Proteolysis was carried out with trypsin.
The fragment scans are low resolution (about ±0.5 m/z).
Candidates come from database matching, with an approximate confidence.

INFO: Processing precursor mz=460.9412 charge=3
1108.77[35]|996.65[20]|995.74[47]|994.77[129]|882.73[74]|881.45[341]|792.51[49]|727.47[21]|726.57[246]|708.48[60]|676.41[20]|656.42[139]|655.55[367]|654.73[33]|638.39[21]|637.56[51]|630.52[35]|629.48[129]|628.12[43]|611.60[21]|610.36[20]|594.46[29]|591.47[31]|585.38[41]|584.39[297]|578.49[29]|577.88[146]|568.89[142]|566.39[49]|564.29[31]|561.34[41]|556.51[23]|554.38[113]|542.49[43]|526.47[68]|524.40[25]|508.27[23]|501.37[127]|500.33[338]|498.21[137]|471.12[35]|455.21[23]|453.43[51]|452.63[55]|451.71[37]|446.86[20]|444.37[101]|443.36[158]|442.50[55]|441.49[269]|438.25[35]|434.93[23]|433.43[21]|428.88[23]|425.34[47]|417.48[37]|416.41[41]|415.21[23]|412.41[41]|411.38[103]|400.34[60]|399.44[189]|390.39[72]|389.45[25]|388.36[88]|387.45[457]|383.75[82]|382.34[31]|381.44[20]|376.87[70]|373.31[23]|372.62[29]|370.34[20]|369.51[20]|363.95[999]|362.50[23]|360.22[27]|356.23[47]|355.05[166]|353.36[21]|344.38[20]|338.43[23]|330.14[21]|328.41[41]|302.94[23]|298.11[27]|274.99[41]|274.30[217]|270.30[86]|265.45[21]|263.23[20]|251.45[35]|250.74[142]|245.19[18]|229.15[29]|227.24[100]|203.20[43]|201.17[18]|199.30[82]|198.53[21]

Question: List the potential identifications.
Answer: LLELDAPEIIVR
Confidence in the match: 0.99

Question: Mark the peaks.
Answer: 363.95 (y6^2+); 387.45 (y3); 655.55 (b6); 881.45 (b8); 500.33 (y4); 584.39 (b5); 441.49 (b8^2+); 726.57 (y6); 274.30 (y2); 399.44 (y7^2+); 355.05 (y6-H2O^2+); 577.88 (y10^2+); 250.74 (y4^2+); 568.89 (y10-H2O^2+); 656.42 (b6 iso1); 498.21 (b9^2+); 629.48 (y5); 994.77 (b9); 501.37 (y4 iso1); 554.38 (b10^2+); 227.24 (b2); 388.36 (y3 iso1); 199.30 (a2); 566.39 (b5-H2O); 995.74 (b9 iso1); 585.38 (b5 iso1); 630.52 (y5 iso1); 727.47 (y6 iso1)